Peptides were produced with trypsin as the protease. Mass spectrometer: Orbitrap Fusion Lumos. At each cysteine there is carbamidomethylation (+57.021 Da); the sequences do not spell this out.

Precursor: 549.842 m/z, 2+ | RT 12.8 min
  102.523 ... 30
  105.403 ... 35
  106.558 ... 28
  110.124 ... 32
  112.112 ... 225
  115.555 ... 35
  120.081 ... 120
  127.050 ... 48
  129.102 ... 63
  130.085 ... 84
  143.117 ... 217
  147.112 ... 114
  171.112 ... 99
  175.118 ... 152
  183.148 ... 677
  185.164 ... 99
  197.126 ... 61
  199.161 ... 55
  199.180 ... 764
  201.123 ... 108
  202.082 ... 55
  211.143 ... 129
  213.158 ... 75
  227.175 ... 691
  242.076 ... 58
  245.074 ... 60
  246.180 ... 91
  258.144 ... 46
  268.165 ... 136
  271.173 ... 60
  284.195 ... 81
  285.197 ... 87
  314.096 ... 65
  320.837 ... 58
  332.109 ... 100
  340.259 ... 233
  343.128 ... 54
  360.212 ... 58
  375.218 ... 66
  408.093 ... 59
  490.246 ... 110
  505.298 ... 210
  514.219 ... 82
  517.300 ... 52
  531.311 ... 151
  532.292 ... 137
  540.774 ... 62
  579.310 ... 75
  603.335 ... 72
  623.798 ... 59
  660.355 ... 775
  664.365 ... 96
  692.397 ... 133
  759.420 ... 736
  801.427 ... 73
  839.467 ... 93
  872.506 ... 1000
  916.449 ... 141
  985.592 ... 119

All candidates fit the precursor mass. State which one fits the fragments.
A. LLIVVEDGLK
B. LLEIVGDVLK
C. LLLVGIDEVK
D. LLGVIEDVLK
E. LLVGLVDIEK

Option C, LLLVGIDEVK. Counting the matched b and y ions gives 7 for A, 5 for B, 11 for C, 6 for D and 5 for E.

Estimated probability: 0.99
What each peak is: [(872.506, "y8"), (660.355, "y6"), (199.180, "a2"), (759.420, "y7"), (227.175, "b2"), (340.259, "b3"), (143.117, "int(GI-CO)"), (985.592, "y9"), (147.112, "y1"), (490.246, "y4"), (185.164, "int(LV-CO)"), (171.112, "int(GI)"), (246.180, "y2"), (130.085, "y1-NH3"), (213.158, "int(LV)"), (603.335, "y5"), (375.218, "y3"), (129.102, "y1-H2O"), (245.074, "int(DE)")]